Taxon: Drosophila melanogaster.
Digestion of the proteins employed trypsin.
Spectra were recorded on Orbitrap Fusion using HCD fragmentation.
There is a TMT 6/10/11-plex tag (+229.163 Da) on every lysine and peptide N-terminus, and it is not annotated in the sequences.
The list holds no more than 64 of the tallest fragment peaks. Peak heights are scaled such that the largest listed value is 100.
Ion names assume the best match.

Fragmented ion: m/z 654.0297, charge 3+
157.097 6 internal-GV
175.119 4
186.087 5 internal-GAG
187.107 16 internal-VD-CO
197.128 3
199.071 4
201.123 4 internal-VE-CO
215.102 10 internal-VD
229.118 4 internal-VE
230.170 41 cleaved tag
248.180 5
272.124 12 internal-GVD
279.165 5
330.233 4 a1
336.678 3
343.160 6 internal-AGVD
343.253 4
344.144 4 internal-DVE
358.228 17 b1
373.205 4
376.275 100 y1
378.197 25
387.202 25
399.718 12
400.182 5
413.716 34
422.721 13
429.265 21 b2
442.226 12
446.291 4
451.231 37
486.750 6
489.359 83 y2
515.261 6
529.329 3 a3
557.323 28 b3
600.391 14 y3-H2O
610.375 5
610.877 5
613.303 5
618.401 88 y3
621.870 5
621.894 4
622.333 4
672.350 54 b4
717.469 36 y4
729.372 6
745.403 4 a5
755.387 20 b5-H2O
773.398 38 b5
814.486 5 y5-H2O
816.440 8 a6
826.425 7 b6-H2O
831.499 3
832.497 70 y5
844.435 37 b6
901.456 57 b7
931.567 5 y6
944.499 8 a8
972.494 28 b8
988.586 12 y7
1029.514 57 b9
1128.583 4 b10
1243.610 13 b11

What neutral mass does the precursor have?
From (m/z − 1.00728) × 3 we get 1959.067 Da.

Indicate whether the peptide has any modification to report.
Nope.

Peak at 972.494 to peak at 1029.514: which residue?
The interval measures 57.020 and matches glycine (G), residue mass 57.021.

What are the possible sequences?
QAQDTAGAGVDVEIK
Confidence: very high

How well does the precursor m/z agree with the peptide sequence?
m/z (calc) = 654.0299; error = -0.3 ppm.